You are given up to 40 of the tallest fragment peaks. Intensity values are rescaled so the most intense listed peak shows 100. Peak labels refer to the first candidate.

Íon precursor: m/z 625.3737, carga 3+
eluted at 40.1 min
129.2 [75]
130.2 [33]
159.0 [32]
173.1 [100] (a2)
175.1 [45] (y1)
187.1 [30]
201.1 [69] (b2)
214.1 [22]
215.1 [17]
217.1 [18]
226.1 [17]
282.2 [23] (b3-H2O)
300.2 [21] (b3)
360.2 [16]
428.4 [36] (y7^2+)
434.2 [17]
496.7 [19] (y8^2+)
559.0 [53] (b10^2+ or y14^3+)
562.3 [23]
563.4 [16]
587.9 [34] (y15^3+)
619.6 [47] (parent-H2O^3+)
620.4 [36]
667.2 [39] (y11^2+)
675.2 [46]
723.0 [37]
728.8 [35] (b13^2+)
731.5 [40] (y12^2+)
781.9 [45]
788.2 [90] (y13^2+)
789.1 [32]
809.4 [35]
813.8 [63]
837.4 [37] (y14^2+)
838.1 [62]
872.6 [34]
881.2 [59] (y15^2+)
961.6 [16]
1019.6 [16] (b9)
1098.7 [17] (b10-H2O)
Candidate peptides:
#1 ISVLEALRHPIQVSRR (firm)
Modifications: none | Formula: C82H144N28O22 | Calculated mass: 1873.1010 Da | Share of listed intensity explained: 52% | Protein: ATPase family AAA domain-containing protein 3A (Atad3a, Q925I1) | Position in protein: 290-305 | Taxon: Mus musculus | Measured neutral mass: 1873.099 Da | Order taken from the database: A6-R8, P10-V13, S14-R15

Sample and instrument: Organism(s): Mus musculus. The sample: strain: TX1072 female embryonic stem cell line or derived clone; material: embryonic stem cell nuclear extract; extract: anti-FLAG immunoprecipitation, on-bead digest. Proteins were digested with trypsin. Fragmentation was carried out by HCD, with Orbitrap Fusion as the instrument. Fragments were measured at unit resolution, so match them within 0.5 m/z.